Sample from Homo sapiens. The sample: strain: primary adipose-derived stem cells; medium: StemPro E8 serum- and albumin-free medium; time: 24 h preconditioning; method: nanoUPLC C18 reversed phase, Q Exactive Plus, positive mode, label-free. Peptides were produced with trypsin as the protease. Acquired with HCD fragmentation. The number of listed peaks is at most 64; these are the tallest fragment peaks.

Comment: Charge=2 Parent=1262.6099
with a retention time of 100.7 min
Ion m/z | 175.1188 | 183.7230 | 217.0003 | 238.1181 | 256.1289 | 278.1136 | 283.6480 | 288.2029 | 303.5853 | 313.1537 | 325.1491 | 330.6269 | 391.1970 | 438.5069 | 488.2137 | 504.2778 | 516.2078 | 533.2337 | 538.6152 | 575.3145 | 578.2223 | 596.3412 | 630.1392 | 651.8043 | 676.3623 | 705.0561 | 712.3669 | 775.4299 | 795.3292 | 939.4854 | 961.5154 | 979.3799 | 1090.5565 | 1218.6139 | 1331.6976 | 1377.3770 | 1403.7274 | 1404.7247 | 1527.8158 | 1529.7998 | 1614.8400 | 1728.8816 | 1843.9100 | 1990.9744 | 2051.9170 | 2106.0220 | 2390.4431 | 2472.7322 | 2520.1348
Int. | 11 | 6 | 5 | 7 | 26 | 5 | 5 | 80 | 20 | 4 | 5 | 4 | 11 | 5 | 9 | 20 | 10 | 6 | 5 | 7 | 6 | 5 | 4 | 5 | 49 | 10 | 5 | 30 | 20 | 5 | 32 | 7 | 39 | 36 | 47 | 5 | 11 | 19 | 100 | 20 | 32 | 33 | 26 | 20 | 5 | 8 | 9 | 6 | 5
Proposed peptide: PSAYNFDNSPVLQEWVTATDIR with an M+1 precursor
Posterior probability: 90%
Modified residues: none; Elemental formula: C113H167N29O37; Explained intensity: 76%; Bonds covered: 16 of 21; From protein: Laminin subunit gamma-1 (LAMC1, P11047); Protein positions: 229-250; Residues whose order the peaks leave open: P1-A3, Y4-N5, P10-V11, T19-D20
What each peak is:
- 175.1188: y1 +R
- 288.2029: y2 +I
- 504.2778: y4 +TD
- 575.3145: y5 +A
- 676.3623: y6 +T
- 775.4299: y7 +V
- 961.5154: y8 +W
- 1090.5565: y9 +E
- 1218.6139: y10 +Q
- 1331.6976: y11 +L
- 1527.8158: y13 +PV
- 1614.8400: y14 +S
- 1728.8816: y15 +N
- 1843.9100: y16 +D
- 1990.9744: y17 +F
- 256.1289: b3 +PSA
- 533.2337: b5 +YN
- 795.3292: b7 +FD
- 238.1181: b3-H2O
- 516.2078: b5-NH3
- 979.3799: b9-NH3
- 278.1136: int. YN